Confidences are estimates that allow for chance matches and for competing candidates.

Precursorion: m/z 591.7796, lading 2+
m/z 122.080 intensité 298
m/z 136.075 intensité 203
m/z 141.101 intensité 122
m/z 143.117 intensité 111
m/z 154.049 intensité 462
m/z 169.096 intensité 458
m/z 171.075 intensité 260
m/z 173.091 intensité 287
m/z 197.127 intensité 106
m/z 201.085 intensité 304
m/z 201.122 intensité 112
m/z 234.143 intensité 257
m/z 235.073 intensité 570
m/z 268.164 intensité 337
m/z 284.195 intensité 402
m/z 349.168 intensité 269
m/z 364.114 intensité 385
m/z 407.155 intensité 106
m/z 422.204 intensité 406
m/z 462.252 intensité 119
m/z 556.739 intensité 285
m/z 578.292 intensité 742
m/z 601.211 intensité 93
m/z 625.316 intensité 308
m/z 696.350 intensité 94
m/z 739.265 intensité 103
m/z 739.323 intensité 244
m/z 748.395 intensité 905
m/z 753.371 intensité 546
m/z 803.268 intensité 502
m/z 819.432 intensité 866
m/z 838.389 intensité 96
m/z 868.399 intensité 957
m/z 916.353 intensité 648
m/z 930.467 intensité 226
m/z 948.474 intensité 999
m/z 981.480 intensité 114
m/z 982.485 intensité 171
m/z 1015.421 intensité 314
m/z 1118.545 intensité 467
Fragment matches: y2+ = 234.14, y4+ = 422.20, y6+ = 578.29, y8+ = 748.40, y9+ = 819.43, y10+ = 948.47, b2+ = 235.07, b3+ = 364.11, y10-H2O+ = 930.47, b2-CH4SO+ = 171.08
Match: SM[Oxidation]EAGIGVMGSK 99%
PTMs: oxidation on M2; Molecular formula: C47H83N13O18S2; Monoisotopic mass: 1181.5420 Da; Matched intensity: 39%; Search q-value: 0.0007; Precursor neutral mass: 1181.545 Da; Residues whose order the peaks leave open: S1-M2, G5-I6, G7-V8, M9-G10, S11-K12

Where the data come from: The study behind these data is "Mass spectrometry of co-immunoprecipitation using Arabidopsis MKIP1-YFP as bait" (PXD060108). The sample derives from Arabidopsis thaliana. Co-immunoprecipitation with anti-YFP beads coupled to shotgun proteomics was used to identify proteins bound to the plastid protein MKIP1 in Arabidopsis lines expressing MKIP1-YFP, with untransformed wild-type (Col-0) plants as controls. Three independent experiments with multiple replicate plants were analysed separately. Conditions of this sample: strain: Col-0; extract: anti-YFP co-immunoprecipitate. The protease here was trypsin. MS instrument: Q Exactive. Fragment m/z values are singly charged equivalents where a charge could be assigned, and as recorded otherwise.